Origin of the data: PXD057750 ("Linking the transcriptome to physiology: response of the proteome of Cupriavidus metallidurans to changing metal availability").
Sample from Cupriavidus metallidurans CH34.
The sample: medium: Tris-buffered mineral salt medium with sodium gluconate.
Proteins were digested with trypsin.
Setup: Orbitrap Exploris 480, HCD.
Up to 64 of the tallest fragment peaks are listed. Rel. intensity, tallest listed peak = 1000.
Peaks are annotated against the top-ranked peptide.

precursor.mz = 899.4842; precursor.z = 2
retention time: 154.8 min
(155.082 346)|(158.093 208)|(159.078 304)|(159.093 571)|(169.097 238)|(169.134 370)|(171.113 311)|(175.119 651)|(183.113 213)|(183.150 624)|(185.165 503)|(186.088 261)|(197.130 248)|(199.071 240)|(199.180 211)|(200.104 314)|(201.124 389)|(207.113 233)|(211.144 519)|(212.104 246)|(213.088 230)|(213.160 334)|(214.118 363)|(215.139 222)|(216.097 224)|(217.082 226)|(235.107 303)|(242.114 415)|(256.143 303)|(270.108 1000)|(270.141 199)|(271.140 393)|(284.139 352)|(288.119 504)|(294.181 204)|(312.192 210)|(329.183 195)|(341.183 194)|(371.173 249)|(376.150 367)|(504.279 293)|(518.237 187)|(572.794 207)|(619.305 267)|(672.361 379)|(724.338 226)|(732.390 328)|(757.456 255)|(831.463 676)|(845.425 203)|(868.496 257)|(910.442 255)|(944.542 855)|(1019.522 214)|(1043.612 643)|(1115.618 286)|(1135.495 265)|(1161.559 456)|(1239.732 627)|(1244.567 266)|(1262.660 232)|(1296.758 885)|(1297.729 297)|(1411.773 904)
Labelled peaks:
158.093  y1-NH3
159.078  b2
175.119  y1
270.108  b3-H2O
288.119  b3
504.279  y4
619.305  y5
732.390  y6
831.463  y7
944.542  y8
1043.612  y9
1239.732  y11
1296.758  y12
1411.773  y13
Ranking: {"ASEVDGPVVLVIDELSR": "99%"}
Molecular formula: C78H132N20O28
Precursor error: +1.0 ppm
Explained intensity: 35%
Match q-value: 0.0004
Protein match: AAA+ ATPase domain-containing protein (Rmet_2668, Q1LJY5)
Stretches of unproven order: A1-S2, P7-V8, E14-S16